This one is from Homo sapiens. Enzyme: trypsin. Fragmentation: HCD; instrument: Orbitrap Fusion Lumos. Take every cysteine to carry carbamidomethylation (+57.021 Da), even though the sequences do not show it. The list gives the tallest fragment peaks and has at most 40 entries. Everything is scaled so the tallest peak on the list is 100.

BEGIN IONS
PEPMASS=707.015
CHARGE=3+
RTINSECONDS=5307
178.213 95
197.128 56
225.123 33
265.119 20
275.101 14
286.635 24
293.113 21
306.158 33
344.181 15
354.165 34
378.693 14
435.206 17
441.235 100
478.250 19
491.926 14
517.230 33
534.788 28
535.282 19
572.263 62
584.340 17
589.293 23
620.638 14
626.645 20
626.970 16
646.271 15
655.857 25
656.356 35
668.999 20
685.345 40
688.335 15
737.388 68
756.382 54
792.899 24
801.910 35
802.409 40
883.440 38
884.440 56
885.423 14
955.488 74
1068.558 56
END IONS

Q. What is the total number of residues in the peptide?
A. It has 16 residues.

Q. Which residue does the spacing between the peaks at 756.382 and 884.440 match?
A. A gap of 128.058 fits glutamine (Q), residue mass 128.059.

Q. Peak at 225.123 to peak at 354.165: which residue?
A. The gap is 129.042, which matches glutamate (E), residue mass 129.043.

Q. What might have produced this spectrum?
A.
1) [Gln->pyro-Glu]-QIEYEYK[GG]LAQALHEMR (prob. 0.99)

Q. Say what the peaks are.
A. 197.128 a2+, 225.123 b2+, 265.119 int(EY-CO), 275.101 int(EY-H2O), 286.635 y4++, 293.113 int(EY), 306.158 y2+, 354.165 b3+, 378.693 y6++, 435.206 y3+, 478.250 y8++, 517.230 b4+, 534.788 y9++, 572.263 y4+, 589.293 y13+++, 646.271 b5+, 655.857 y10++, 656.356 y10++ iso1, 685.345 y5+, 737.388 y11++, 756.382 y6+, 792.899 y12-H2O++, 801.910 y12++, 802.409 y12++ iso1, 883.440 y13++, 884.440 y7+, 955.488 y8+, 1068.558 y9+